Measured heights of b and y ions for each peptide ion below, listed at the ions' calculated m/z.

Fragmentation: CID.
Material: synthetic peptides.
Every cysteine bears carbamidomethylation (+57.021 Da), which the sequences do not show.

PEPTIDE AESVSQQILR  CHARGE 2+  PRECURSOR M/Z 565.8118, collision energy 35
175.119 157 y1
201.087 271 b2
288.203 400 y2
372.722 71 y6²⁺
387.187 86 b4
401.287 200 y3
465.772 385 y8²⁺
474.219 128 b5
529.346 414 y4
530.293 185 y9²⁺
602.278 86 b6
657.404 257 y5
730.337 71 b7
744.436 999 y6
843.505 328 y7
930.537 514 y8
956.505 185 b9

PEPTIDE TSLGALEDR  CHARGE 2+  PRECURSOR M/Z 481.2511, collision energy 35
175.119 20 y1
189.087 170 b2
290.146 110 y2
302.171 70 b3
330.669 10 y6²⁺
359.193 80 b4
387.211 699 y7²⁺
419.188 320 y3
430.230 200 b5
532.273 539 y4
543.314 120 b6
603.310 230 y5
660.331 999 y6
672.356 50 b7
773.415 659 y7
787.383 30 b8
860.447 30 y8

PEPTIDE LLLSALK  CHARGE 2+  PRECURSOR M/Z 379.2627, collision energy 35
227.175 340 b2
340.259 30 b3
418.266 80 y4
531.350 999 y5
644.434 60 y6

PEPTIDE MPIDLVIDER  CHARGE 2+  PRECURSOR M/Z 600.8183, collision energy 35
175.119 40 y1
229.101 50 b2
304.162 889 y2
342.185 290 b3
372.716 10 y6²⁺
419.188 160 y3
457.212 180 b4
486.772 50 y8²⁺
532.273 430 y4
535.298 999 y9²⁺
570.296 170 b5
631.341 500 y5
669.364 230 b6
744.425 290 y6
782.448 80 b7
859.452 639 y7
897.475 649 b8
972.536 330 y8
1026.518 20 b9
1069.589 250 y9

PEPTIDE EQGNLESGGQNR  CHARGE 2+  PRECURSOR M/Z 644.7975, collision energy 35
258.108 30 b2
289.162 90 y2
417.220 40 y3
430.715 10 y8²⁺
474.242 150 y4
487.736 20 y9²⁺
516.247 90 y10²⁺
531.263 340 y5
542.257 50 b5
580.276 40 y11²⁺
618.295 999 y6
671.299 60 b6
747.338 490 y7
758.332 20 b7
860.422 170 y8
974.465 30 y9
1000.433 10 b10
1031.486 120 y10
1114.476 20 b11

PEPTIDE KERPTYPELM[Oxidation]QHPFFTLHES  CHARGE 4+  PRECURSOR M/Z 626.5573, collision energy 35
235.092 36 y2
372.151 109 y3
388.208 127 b6²⁺
436.735 73 b7²⁺
485.235 18 y4
489.240 545 y8²⁺
501.256 73 b8²⁺
501.575 73 y12³⁺
509.586 182 b12³⁺
541.936 182 b13³⁺
557.798 73 b9²⁺
576.940 999 y14³⁺
586.283 54 y5
590.959 109 b14³⁺
612.346 36 b5
631.316 36 b10²⁺
639.982 54 b15³⁺
673.665 91 b16³⁺
695.345 127 b11²⁺
711.359 36 b17³⁺
733.352 145 y6
749.362 145 y18³⁺
751.858 218 y12²⁺
757.046 599 b18³⁺
763.875 490 b12²⁺
775.410 236 b6
792.376 254 y19³⁺
812.401 91 b13²⁺
816.380 91 y13²⁺
864.906 581 y14²⁺
872.462 54 b7
880.420 54 y7
946.438 18 y15²⁺
959.469 54 b15²⁺
977.473 236 y8
1001.505 182 b8
1009.993 109 b16²⁺
1045.488 18 y17²⁺
1066.535 309 b17²⁺